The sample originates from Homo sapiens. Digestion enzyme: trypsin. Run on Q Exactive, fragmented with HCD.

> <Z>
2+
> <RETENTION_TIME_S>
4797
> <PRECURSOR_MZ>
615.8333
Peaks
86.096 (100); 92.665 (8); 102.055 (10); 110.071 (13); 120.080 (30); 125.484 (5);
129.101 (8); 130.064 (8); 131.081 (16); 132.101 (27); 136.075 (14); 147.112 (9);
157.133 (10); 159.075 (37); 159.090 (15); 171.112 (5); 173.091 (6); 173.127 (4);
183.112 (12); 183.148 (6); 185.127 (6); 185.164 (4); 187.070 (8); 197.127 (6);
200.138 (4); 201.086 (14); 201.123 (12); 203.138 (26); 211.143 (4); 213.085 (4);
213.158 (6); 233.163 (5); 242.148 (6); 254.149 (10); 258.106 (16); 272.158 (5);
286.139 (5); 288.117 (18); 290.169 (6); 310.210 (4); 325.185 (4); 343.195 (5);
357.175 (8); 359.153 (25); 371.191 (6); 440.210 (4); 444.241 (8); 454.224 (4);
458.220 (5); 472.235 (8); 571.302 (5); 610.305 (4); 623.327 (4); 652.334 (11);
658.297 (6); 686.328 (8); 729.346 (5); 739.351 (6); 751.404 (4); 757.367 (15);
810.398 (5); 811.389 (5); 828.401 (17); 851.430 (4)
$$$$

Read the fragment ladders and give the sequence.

Precursor m/z 615.8333, charge 2+, neutral mass 1229.652 Da.

y series | from C-terminus | start H2O + H+ (19.018):
y1 132.101: +113.083 = L/I
y2 203.138: +71.037 = A
y3 290.169: +87.031 = S
End of the y ladder to MH+: 940.49 = a gap (residues unknown)

b ladder (N-terminus first), start = proton (1.007):
b2 159.075: +158.068 = a gap, perhaps A + S, or G + T
b3 288.117: +129.042 = E
b4 359.153: +71.036 = A
b5 472.235: +113.082 = L/I
b6 571.302: +99.067 = V
b7 686.328: +115.026 = D
b8 757.367: +71.039 = A
b9 828.401: +71.034 = A

b 828.401 plus y 290.169 differs from the neutral mass plus two protons by 113.10 = L/I

So far the sequence reads (158.068 Da)EALVDAALSAL, with masses in place of the unread parts. Read L as L or I.

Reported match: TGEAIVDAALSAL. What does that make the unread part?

The gap of 158.068 is TG, calculated 158.069.
Whole peptide: calculated 1229.650 Da, measured 1229.652.

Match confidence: firm
Ion assignments:
132.101,y1
203.138,y2
290.169,y3
159.075,b2
288.117,b3
359.153,b4
472.235,b5
571.302,b6
686.328,b7
757.367,b8
828.401,b9
185.127,y2-H2O
272.158,y3-H2O
454.224,b5-H2O
739.351,b8-H2O
810.398,b9-H2O
131.081,a2
444.241,a5
173.091,int. EA-CO
173.127,int. LS-CO
183.112,int. LS-H2O
185.164,int. IV-CO
187.070,int. GE
201.086,int. EA
201.123,int. LS
213.158,int. IV
258.106,int. GEA
286.139,int. VDA
343.195,int. AALS
357.175,int. VDAA
371.191,int. GEAI
86.096,immonium L/I
102.055,immonium E